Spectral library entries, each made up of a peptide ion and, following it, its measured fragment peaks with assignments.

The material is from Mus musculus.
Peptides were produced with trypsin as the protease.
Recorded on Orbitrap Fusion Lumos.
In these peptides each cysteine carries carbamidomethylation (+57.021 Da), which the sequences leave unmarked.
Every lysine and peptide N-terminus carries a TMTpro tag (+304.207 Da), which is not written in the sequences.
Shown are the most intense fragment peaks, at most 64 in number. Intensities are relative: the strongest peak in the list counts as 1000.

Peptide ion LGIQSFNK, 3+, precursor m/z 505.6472
475.322 (1000) [b2+] 120.081 (823) [F immonium] 588.407 (524) [b3+] 451.321 (378) [y1+] 565.366 (339) [y2+] 305.215 (289) [whole tag]
418.299 (261) [b1+] 101.072 (240) [Q immonium] 110.072 (203) 560.414 (195) [a3+] 230.171 (154) 388.293 (139)
207.114 (137) 716.462 (123) [b4+] 159.092 (105) 548.342 (95) [y2-NH3+] 390.308 (90) [a1+] 198.089 (86) [int QS-H2O]
785.491 (85) [b5-H2O+] 136.077 (78) 508.343 (75) 854.572 (71) 799.471 (70) [y4+] 474.320 (69)
461.305 (66) 217.138 (64) 404.287 (64) 175.120 (62) 712.438 (61) [y3+] 517.376 (47)
323.226 (45) 515.353 (45) 104.053 (43) 473.307 (43) 217.100 (42) 143.119 (40)
675.445 (37) 181.061 (35) 605.434 (35) 278.186 (32) 1174.676 (31) 300.138 (31)
651.440 (30) 803.491 (30) [b5+] 155.165 (30) 392.250 (29) 849.560 (29) 358.732 (29)
216.099 (29) [int QS] 173.149 (28) 157.168 (27) 102.055 (27) 194.648 (27) 199.071 (26)
522.366 (25) 248.194 (25) 173.130 (25) 153.068 (25) 576.346 (24) 351.139 (23)
288.204 (23) 587.419 (22) 111.076 (22) 322.242 (22)
Assignment confidence: 99%

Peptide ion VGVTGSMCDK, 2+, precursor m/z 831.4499
305.216 (1000) [whole tag] 230.171 (881) 404.285 (879) [b1+] 451.322 (657) [y1+] 461.307 (616) [b2+] 376.288 (604) [a1+]
1506.790 (549) 1102.522 (519) [y7+] 560.375 (515) [b3+] 805.477 (460) [b6+] 726.382 (434) [y3+] 661.427 (371) [b4+]
1258.618 (342) [y9+] 532.382 (296) [a3+] 1211.573 (284) [b9+] 1001.470 (279) [y6+] 1505.801 (248) 944.461 (243) [y5+]
1229.578 (237) 857.432 (222) [y4+] 233.180 (198) 388.291 (179) 110.072 (162) 566.348 (150) [y2+]
1500.752 (142) 159.426 (139) 522.281 (135) 175.075 (133) 115.578 (127) 248.196 (126)
119.709 (122)
Assignment confidence: 99%

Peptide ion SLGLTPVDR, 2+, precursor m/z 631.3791
1106.633 (1000) 175.120 (988) [y1+] 1105.632 (596) 110.072 (333) 253.095 (292) 1100.619 (291)
262.152 (254) 675.438 (206) [b4+] 486.267 (192) [y4+] 1089.613 (192) 776.487 (190) [b5+] 562.355 (182) [b3+]
469.241 (161) [y4-NH3+] 230.172 (157) 379.211 (141) [y7++] 1088.617 (140) 1062.603 (123) 348.169 (118)
392.249 (117) [b1+] 169.135 (115) 158.093 (106) [y1-NH3+] 757.418 (97) [y7+] 312.155 (94) [int PVD] 120.082 (88)
1061.596 (87) 366.181 (85) 305.216 (83) [whole tag] 461.308 (80) 273.121 (76) [y2-NH3+] 758.476 (76) [b5-H2O+]
870.512 (75) [y8+] 1032.592 (75) 1087.615 (71) 1108.624 (71) 116.071 (70) 112.088 (68) [R-NH3 immonium]
197.129 (65) 784.454 (60) 732.462 (60) 647.446 (56) [a4+] 932.530 (55) 290.148 (53) [y2+]
957.543 (53) 842.387 (52) 329.183 (51) 603.360 (51) 1135.626 (51) 505.335 (49) [b2+]
451.324 (47) 570.297 (46) [y5-NH3+] 1056.596 (46) 1014.558 (45) 1045.587 (43) 622.366 (40) [prec-H2O++]
426.239 (40) 1133.631 (39) 115.087 (39) 598.389 (37) 379.743 (36) 1083.593 (36)
700.404 (35) [y6+] 229.095 (35) 181.110 (35) 468.280 (34)
Assignment confidence: 99%

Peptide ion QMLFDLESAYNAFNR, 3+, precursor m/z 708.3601
564.316 (1000) [b2+] 677.400 (706) [b3+] 120.081 (689) [F immonium] 939.498 (677) [b5+] 433.275 (675) [b1+] 942.447 (372) [y8+]
784.377 (322) [y6+] 136.076 (279) [Y immonium] 621.314 (224) [y5+] 175.120 (205) [y1+] 263.104 (184) [int FD] 1071.491 (169) [y9+]
855.414 (160) [y7+] 104.053 (158) [M immonium] 201.124 (150) [int DL-CO] 272.137 (112) [y2-NH3+] 507.278 (112) 436.234 (102) [y3+]
824.474 (100) [b4+] 536.322 (96) [a2+] 376.188 (95) [int LFD] 649.405 (90) [a3+] 278.114 (88) [int YN] 102.055 (73) [E immonium]
339.204 (71) 349.152 (69) [int AYN] 229.119 (68) [int DL] 289.163 (63) [y2+] 405.280 (63) [a1+] 604.284 (62) [y5-NH3+]
158.093 (59) [y1-NH3+] 230.172 (56) 243.136 (53) [int LE] 199.073 (50) 1185.581 (47) 1184.603 (46)
1054.487 (44) 402.180 (43) 767.358 (40) [y6-NH3+] 186.089 (40) [int NA] 217.140 (40) 508.271 (38)
255.110 (37) 925.426 (35) [y8-NH3+] 333.157 (34) [int NAF] 563.317 (34) 1052.593 (34) 235.109 (34) [int AY]
419.209 (33) [y3-NH3+] 1053.525 (33) 1055.477 (33) 312.156 (33) 215.140 (33) [int LE-CO] 305.216 (31) [whole tag]
207.114 (30) [int AY-CO] 112.088 (30) [R-NH3 immonium] 1299.602 (29) [y11+] 796.474 (29) [a4+] 451.325 (26) 924.441 (26) [y8-H2O+]
181.062 (25) 490.248 (25) [y4-NH3+] 191.119 (24) 261.162 (23) [int LF]
Assignment confidence: 99%